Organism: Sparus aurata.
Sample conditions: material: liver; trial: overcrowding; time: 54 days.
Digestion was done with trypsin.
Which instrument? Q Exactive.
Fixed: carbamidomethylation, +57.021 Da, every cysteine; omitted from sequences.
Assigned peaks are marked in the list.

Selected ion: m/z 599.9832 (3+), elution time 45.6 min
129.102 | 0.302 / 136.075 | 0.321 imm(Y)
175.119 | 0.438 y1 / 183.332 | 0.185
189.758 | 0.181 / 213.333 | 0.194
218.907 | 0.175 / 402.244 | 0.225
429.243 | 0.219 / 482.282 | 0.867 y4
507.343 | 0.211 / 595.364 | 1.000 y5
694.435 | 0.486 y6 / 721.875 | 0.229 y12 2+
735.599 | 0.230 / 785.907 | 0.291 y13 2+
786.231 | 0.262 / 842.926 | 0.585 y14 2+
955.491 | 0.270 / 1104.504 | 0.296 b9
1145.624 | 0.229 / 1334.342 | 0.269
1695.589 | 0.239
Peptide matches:
* INQDRQEGYVLGLHR [99%]
Elemental formula: C77H124N26O24 | Monoisotopic mass: 1796.9282 Da | Share of listed intensity explained: 59% | Backbone bonds with an ion: 7 of 14 | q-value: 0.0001 | Protein's organism: Sparus aurata | Precursor neutral mass: 1796.928 Da | Residues whose order the peaks leave open: D4-Y9, G12-H14